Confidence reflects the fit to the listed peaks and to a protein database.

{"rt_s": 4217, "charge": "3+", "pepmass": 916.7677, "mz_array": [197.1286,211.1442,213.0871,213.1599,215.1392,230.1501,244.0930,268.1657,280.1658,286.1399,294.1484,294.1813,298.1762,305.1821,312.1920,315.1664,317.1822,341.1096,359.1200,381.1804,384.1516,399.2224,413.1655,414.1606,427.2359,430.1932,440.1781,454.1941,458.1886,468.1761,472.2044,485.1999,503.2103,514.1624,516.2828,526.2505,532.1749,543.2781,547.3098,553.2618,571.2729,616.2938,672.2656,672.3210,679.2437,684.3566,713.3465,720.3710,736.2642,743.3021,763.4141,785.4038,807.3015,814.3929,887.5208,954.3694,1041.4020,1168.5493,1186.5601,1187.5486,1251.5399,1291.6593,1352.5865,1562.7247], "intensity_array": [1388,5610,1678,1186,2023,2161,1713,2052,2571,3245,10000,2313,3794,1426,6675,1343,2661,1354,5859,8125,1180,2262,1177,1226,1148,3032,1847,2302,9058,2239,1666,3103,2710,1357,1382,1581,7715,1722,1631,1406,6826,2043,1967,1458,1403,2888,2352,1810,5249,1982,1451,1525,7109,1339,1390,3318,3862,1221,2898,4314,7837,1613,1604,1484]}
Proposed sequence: GDADVIITGGSEAPITPLSFAGFC[+47.9847]SM[+15.9949]K
Estimated probability: 0.90
Alternative assignments: none found
Mods: trioxidation on C24 and oxidation on M26
Chemical formula: C118H186N28O43S2
Theoretical neutral mass: 2747.2670 Da
Error: +5.2 ppm
Matched intensity: 80%
Protein match: 3-oxoacyl-[acyl-carrier-protein] synthase 2 (Cthe_0932, A3DDY7)
Location: 180-206
Observed mass: 2747.281 Da
Residues the ladder does not order: G1-A3, G9-A13, P14-I15, P17-L18, M26-K27
Ion assignments:
y2 +M[+15.9949]K	294.1484
y3 +S	381.1804
y4 +C[+47.9847]	532.1749
y5 +F	679.2437
y6 +G	736.2642
y7 +A	807.3015
y8 +F	954.3694
y9 +S	1041.4020
y11 +PL	1251.5399
y12 +T	1352.5865
y14 +PI	1562.7247
b3 +GDA	244.0930
b4 +D	359.1200
b5 +V	458.1886
b6 +I	571.2729
b7 +I	684.3566
b8 +T	785.4038
b13	1186.5601
y2-CH4SO	230.1501
y3-CH4SO	317.1822
y4-CH4SO	468.1761
y4-H2O	514.1624
y6-CH4SO	672.2656
y7-CH4SO	743.3021
y11-CH4SO	1187.5486
b4-H2O	341.1096
b5-H2O	440.1781
b6-H2O	553.2618
b13-H2O	1168.5493
a5	430.1932
a6	543.2781
int(IT-H2O)	197.1286
int(PI)	211.1442
int(VI)	213.1599
int(IT)	215.1392
int(PLS-H2O)	280.1658
int(ADV)	286.1399
int(PIT-H2O)	294.1813
int(PLS)	298.1762
int(PIT)	312.1920
int(ADVI)	399.2224
int(PLSFA)	516.2828

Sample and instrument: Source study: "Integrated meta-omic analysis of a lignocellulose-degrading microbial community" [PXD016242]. The sample: organism: SEM1b microbial consortium (Ruminiclostridium thermocellum, Coprothermobacter proteolyticus, Methanothermobacter thermautotrophicus and others); material: cells from culture; medium: spruce cellulose medium; time: 23 h. Digestion: trypsin. Mass spectrometer Q Exactive, fragmentation HCD.